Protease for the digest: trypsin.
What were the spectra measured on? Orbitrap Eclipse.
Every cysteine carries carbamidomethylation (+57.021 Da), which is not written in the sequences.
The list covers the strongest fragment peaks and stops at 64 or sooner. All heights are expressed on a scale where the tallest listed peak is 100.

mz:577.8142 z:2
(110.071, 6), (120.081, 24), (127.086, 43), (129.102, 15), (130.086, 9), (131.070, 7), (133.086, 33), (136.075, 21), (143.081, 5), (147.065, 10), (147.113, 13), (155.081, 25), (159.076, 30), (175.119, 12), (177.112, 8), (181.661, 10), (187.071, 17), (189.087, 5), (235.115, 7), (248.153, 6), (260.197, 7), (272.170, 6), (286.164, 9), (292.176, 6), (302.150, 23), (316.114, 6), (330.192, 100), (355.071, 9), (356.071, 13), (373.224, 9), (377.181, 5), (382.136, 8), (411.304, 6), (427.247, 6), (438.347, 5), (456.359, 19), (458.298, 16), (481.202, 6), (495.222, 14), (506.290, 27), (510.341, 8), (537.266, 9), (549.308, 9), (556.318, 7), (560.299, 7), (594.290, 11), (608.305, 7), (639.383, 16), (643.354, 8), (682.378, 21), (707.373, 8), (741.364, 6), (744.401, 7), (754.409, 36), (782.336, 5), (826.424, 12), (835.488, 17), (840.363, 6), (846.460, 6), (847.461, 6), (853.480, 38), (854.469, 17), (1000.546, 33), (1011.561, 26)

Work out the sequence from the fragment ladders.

The precursor has m/z 577.8142 and charge 2+, which gives a neutral mass of 1153.614 Da.

Starting from water plus a proton (19.018), the y series reads from the C-terminus:
y1 147.113: +128.095 = K
y2 260.197: +113.084 = L/I
y4 510.341: +250.144 = a gap consistent with H + L/I
y5 639.383: +129.042 = E
y6 754.409: +115.026 = D
y7 853.480: +99.071 = V
y8 1000.546: +147.066 = F
Delta (MH+ - last y): 154.08 = a gap consistent with G + P

The b-ion series, read from the N-terminus, with a start of 1.007 (one proton):
b2 155.081: +154.074 = a gap consistent with G + P
b3 302.150: +147.069 = F

Sequence with mass gaps: <gap 154.074>FVDE<gap 250.144>LK. Mass does not tell L from I, so L stands for either.

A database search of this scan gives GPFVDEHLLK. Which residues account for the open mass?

GP weighs 154.074, for the gap of 154.074.
HL weighs 250.143, for the gap of 250.144.
Total: 1153.613 Da calculated, 1153.614 Da from the precursor.

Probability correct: 0.99
What each peak is:
110.071: imm H
120.081: imm F
127.086: a(2)
129.102: y(1)-H2O
130.086: y(1)-NH3
147.113: y(1)
155.081: b(2)
260.197: y(2)
302.150: b(3)
382.136: int. DEH
427.247: y(7) 2+
481.202: int. VDEH
495.222: int. DEHL
510.341: y(4)
549.308: y(9) 2+
639.383: y(5)
754.409: y(6)
853.480: y(7)
1000.546: y(8)